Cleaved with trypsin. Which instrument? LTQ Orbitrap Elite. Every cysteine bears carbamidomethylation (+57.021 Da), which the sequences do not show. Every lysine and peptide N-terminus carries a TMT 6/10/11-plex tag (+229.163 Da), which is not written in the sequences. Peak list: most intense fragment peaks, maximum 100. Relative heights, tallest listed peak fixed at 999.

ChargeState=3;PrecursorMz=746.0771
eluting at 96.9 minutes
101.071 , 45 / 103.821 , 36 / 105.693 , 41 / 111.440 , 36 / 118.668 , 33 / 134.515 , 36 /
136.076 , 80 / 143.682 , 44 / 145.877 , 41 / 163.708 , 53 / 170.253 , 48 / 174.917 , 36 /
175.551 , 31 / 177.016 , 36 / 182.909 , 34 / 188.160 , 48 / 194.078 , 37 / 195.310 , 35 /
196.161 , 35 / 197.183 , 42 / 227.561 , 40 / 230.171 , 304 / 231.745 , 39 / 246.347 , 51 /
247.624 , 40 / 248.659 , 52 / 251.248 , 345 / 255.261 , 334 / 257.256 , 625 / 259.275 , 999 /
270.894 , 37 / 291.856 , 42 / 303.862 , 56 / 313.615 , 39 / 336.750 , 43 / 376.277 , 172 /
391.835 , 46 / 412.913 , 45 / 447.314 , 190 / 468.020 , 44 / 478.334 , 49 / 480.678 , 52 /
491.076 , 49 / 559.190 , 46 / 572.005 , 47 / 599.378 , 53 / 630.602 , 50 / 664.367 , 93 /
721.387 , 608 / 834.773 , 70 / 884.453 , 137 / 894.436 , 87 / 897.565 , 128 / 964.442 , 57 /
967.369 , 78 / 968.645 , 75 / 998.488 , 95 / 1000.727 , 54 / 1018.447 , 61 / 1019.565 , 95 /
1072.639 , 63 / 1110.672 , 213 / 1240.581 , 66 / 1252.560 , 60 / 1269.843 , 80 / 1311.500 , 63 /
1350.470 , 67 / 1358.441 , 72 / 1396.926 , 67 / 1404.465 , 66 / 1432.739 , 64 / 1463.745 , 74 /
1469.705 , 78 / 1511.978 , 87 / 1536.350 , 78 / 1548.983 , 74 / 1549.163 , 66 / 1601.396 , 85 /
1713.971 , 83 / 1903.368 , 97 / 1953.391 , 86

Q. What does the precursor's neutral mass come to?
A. Neutral mass: 2235.209 Da; formula: (m/z − 1.00728) × 3.

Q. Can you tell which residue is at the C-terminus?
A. The residue is lysine (K).

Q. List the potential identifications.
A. KFYVNQNYGGCAK 0.99

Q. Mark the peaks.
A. 376.277 y1, 447.314 y2, 664.367 y4, 721.387 y5, 884.453 y6, 998.488 y7, 1240.581 y9, 897.565 b3, 1110.672 b5, 101.071 imm Q, 136.076 imm Y, 230.171 intact tag

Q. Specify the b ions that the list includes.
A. b3 and b5.